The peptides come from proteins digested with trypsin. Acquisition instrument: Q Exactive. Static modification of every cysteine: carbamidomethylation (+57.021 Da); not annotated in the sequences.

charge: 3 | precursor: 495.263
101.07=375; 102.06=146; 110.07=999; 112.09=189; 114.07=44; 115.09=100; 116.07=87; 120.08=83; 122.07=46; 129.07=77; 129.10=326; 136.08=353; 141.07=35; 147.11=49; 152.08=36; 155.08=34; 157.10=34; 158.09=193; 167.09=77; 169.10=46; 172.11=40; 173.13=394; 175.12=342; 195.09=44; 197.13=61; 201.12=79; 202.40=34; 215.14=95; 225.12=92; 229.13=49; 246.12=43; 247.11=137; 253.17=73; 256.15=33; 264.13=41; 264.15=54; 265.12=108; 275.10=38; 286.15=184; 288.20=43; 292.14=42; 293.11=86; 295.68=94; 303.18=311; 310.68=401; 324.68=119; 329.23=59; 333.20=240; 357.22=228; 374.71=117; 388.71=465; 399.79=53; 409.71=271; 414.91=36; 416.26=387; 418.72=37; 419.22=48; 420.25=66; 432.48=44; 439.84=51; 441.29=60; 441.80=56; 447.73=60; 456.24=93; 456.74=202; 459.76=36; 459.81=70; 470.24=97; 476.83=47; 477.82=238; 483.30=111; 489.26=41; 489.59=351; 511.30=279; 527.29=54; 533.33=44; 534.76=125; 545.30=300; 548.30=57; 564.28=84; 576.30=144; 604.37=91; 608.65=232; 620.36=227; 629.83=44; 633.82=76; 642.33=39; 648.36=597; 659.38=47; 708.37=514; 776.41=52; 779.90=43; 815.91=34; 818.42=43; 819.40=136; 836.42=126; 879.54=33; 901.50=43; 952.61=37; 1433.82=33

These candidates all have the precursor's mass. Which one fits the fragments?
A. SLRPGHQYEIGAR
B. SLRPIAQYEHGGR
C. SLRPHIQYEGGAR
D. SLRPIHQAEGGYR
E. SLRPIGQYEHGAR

Candidate A: SLRPGHQYEIGAR.

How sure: 99%
Labelled peaks:
  101.07 Imm-Q
  102.06 Imm-E
  110.07 Imm-H
  112.09 Imm-R-NH3
  129.07 int GA
  136.08 Imm-Y
  155.08 int PG
  158.09 y1-NH3
  167.09 int GH-CO
  173.13 a2
  175.12 y1
  195.09 int GH
  201.12 b2
  229.13 y2-NH3
  256.15 b5^2
  265.12 int YE-CO
  275.10 int YE-H2O
  286.15 y3-NH3
  292.14 int PGH
  293.11 int YE
  303.18 y3
  324.68 b6^2
  329.23 a3
  357.22 b3
  388.71 b7^2
  409.71 y7-H2O^2
  416.26 y4
  418.72 y7^2
  470.24 b8^2
  483.30 a5
  489.26 prec-H2O^3
  489.59 prec-NH3^3
  511.30 b5
  527.29 y5-H2O
  534.76 b9^2
  545.30 y5
  564.28 y10^2
  620.36 a6
  633.82 y11-NH3^2
  642.33 y11^2
  648.36 b6
  708.37 y6
  776.41 b7
  818.42 y7-H2O
  819.40 y7-NH3
  836.42 y7